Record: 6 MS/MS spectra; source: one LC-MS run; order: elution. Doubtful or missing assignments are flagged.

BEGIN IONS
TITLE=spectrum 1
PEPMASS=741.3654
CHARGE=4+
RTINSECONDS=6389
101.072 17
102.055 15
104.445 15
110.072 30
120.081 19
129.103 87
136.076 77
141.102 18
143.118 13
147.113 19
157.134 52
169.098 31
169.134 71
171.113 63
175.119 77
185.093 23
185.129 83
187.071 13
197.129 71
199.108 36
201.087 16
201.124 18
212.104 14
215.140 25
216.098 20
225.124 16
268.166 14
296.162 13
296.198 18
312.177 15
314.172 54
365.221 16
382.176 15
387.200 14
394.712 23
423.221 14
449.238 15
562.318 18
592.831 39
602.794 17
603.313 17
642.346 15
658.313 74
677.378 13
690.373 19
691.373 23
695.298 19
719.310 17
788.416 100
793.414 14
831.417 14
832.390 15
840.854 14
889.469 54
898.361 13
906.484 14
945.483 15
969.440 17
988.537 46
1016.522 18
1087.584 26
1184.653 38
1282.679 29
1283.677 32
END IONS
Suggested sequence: LKDGDAGPNTGGM(+15.99)GAYSPAPVVTPELHHR picked at isotope +2
Match confidence: 0.85
Other candidates: something unlisted [0.15]
Peak annotations:
102.055 → imm E
110.072 → imm H
136.076 → imm Y
175.119 → y1
199.108 → b4-NH3²⁺
216.098 → internal-TGG
225.124 → y3²⁺
268.166 → internal-APV
296.198 → internal-PVV
312.177 → y2
365.221 → internal-PAPV
394.712 → y6²⁺
449.238 → y3
562.318 → y4
592.831 → y10²⁺
691.373 → y5
788.416 → y6
793.414 → y14-NH3²⁺
889.469 → y7
988.537 → y8
1087.584 → y9
1184.653 → y10

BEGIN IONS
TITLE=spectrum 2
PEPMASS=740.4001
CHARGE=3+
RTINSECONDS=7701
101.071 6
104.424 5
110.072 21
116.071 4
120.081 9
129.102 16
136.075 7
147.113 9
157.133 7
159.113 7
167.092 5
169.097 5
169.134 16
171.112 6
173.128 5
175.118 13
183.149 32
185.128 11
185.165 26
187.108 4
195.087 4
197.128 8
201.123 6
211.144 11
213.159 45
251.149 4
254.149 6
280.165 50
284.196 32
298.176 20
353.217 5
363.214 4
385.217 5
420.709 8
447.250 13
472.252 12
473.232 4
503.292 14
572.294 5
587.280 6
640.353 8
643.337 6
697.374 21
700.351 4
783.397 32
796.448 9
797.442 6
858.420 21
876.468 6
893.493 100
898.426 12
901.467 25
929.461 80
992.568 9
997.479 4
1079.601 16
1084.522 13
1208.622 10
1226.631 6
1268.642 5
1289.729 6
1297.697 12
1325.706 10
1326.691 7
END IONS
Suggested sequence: RGMQVAGTGAPISVPVGHGTLGR picked at isotope +1
Match confidence: 0.99
Peak annotations:
101.071 → imm Q
110.072 → imm H
159.113 → internal-SV-CO
167.092 → internal-GH-CO
169.097 → internal-AP
169.134 → internal-VP-CO
171.112 → internal-VA
173.128 → internal-IS-CO
175.118 → y1
183.149 → internal-PI-CO
187.108 → internal-SV
195.087 → internal-GH
197.128 → internal-VP
201.123 → internal-IS
211.144 → internal-PI
254.149 → internal-PVG
280.165 → internal-PIS-H2O
298.176 → internal-PIS
353.217 → internal-VPVG
420.709 → b9-H2O²⁺
447.250 → y9²⁺
473.232 → b4
503.292 → y5
572.294 → b5
640.353 → y6
643.337 → b6
697.374 → y7
700.351 → b7
783.397 → b8-H2O
796.448 → y8
858.420 → b9
876.468 → y9-NH3
893.493 → y9
901.467 → a10
929.461 → b10
992.568 → y10
1079.601 → y11
1208.622 → b13-H2O
1226.631 → b13
1289.729 → y13
1297.697 → a14
1325.706 → b14

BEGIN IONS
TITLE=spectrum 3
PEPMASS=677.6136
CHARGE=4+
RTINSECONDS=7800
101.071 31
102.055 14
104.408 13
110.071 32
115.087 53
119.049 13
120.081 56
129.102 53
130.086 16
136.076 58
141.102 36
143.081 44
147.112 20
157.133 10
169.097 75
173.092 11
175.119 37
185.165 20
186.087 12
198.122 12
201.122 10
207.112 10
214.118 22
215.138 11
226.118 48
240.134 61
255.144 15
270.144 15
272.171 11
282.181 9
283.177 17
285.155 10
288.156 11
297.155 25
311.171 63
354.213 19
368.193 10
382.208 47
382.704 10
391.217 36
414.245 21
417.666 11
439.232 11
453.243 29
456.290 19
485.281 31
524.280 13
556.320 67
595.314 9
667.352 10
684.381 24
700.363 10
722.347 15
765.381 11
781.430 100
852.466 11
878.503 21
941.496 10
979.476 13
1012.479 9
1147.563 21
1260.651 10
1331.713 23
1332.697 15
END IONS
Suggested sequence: AAAPAAAAPAETRPEPTPALAPQAAAAPR picked at isotope +1
Match confidence: 0.99
Peak annotations:
101.071 → imm Q
102.055 → imm E
115.087 → a2
141.102 → internal-AP-CO
143.081 → b2
169.097 → internal-AP
175.119 → y1
198.122 → internal-PQ-CO
214.118 → b3
226.118 → internal-PQ
240.134 → internal-AAP
255.144 → y2-NH3
270.144 → internal-TPA
272.171 → y2
282.181 → internal-PAL
283.177 → a4
285.155 → internal-AAAA
297.155 → internal-APQ
311.171 → b4
354.213 → a5
368.193 → internal-APQA
382.208 → b5
382.704 → y8-NH3²⁺
391.217 → y8²⁺
414.245 → y4
439.232 → internal-PQAAA
453.243 → b6
485.281 → y5
524.280 → b7
556.320 → y6
595.314 → b8
667.352 → y7-NH3
684.381 → y7
781.430 → y8
852.466 → y9

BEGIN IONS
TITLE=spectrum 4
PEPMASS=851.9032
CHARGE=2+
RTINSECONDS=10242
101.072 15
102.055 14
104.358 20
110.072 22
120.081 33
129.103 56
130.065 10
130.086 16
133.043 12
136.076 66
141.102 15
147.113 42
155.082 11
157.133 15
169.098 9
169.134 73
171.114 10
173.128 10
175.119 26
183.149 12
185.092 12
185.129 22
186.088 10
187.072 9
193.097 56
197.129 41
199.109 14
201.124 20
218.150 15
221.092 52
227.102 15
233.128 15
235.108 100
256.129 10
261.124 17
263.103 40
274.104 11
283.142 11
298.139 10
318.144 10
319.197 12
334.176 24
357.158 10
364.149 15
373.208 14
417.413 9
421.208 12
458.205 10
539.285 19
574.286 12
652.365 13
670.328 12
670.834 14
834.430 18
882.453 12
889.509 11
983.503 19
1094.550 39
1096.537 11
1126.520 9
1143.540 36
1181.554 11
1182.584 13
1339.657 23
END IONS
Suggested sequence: DFTPVC(+57.02)TTELGYTAK
Match confidence: 0.99
Specificity: one end was not made by the enzyme
Peak annotations:
102.055 → imm E
120.081 → imm F
129.103 → y1-H2O
130.086 → y1-NH3
133.043 → imm C(cam)
136.076 → imm Y
147.113 → y1
201.124 → y2-NH3
218.150 → y2
235.108 → a2
263.103 → b2
319.197 → y3
334.176 → internal-LGY
357.158 → internal-PVC(+57.02)
364.149 → b3
458.205 → internal-TPVC(+57.02)
539.285 → y5
652.365 → y6
670.328 → y12²⁺
670.834 → y12²⁺ 13C
882.453 → y8
983.503 → y9
1143.540 → y10
1339.657 → y12

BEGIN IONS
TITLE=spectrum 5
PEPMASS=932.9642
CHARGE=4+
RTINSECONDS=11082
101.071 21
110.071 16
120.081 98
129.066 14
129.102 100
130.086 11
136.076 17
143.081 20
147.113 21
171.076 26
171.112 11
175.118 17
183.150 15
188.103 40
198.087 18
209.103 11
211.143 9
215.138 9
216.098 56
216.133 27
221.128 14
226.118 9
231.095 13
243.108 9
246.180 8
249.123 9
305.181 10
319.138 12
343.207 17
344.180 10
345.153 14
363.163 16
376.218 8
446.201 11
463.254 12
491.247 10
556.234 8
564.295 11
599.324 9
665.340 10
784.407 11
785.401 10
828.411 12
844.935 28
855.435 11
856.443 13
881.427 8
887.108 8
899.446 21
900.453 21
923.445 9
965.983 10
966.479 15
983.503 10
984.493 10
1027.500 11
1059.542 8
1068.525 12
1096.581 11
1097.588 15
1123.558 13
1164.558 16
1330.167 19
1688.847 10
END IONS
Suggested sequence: NTFTELFSKPIAENGFNQPADKLHQAYTTSAGTK picked at isotope +2
Match confidence: 0.50
Other candidates: NTFTELFSKPIAEN(+0.98)GFNQPADKLHQAYTTSAGTK picked at isotope +1 [0.35]; something unlisted [0.15]
Peak annotations, taking the likeliest candidate:
101.071 → imm Q
110.071 → imm H
120.081 → imm F
129.066 → internal-AG
129.102 → y1-H2O
130.086 → y1-NH3
136.076 → imm Y
147.113 → y1
183.150 → internal-PI-CO
188.103 → a2
198.087 → b2-H2O
211.143 → internal-PI
216.098 → b2
216.133 → internal-SK
221.128 → internal-TF-CO
226.118 → internal-QP
231.095 → internal-TE
243.108 → internal-NQ
249.123 → internal-TF
305.181 → y3
319.138 → internal-NGF
344.180 → internal-TEL
345.153 → b3-H2O
363.163 → b3
376.218 → y4
446.201 → b4-H2O
463.254 → y5
491.247 → internal-FTEL
564.295 → y6
665.340 → y7
828.411 → y8
844.935 → y16²⁺
881.427 → y9-H2O
887.108 → y25³⁺
899.446 → y9
900.453 → y17-NH3²⁺
965.983 → y18²⁺
966.479 → y18²⁺ 13C
1027.500 → y10
1068.525 → b9
1164.558 → y11
1330.167 → y25²⁺
1688.847 → y16

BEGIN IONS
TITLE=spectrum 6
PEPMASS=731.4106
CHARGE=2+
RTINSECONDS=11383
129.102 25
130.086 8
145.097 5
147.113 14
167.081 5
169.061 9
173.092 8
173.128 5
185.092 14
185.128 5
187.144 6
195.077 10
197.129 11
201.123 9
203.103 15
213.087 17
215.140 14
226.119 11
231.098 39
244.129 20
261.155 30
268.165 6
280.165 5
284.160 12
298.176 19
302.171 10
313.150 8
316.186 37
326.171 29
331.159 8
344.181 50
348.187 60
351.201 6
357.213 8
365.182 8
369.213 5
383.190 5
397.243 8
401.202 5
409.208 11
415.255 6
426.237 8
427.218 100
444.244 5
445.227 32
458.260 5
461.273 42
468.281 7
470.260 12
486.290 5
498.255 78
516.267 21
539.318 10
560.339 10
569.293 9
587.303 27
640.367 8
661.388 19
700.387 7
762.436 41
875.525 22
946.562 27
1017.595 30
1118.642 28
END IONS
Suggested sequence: (+27.99)-TTLTAAITTVLSNK
Match confidence: 0.90
Peak annotations:
129.102 → y1-H2O
130.086 → y1-NH3
145.097 → internal-TA-CO
147.113 → y1
173.092 → internal-TA
173.128 → internal-TV-CO
185.128 → internal-AI
187.144 → internal-TL-CO
197.129 → internal-TL-H2O
201.123 → internal-TV
203.103 → a2
213.087 → b2-H2O
215.140 → internal-TL
231.098 → b2
244.129 → y2-NH3
261.155 → y2
284.160 → internal-TTV-H2O
302.171 → internal-TTV
316.186 → a3
326.171 → b3-H2O
331.159 → y3-NH3
344.181 → b3
348.187 → y3
357.213 → internal-LTAA
415.255 → internal-ITTV
427.218 → b4-H2O
444.244 → y4-NH3
445.227 → b4
461.273 → y4
498.255 → b5-H2O
516.267 → b5
560.339 → y5
569.293 → b6-H2O
587.303 → b6
661.388 → y6
700.387 → b7
762.436 → y7
875.525 → y8
946.562 → y9
1017.595 → y10
1118.642 → y11

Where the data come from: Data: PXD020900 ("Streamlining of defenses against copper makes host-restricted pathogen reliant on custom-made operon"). The sample was obtained from Bordetella bronchiseptica. Recorded for this sample: material: cells; medium: Stainer-Scholte medium. Protease for the digest: trypsin. For these measurements the instrument was Q Exactive.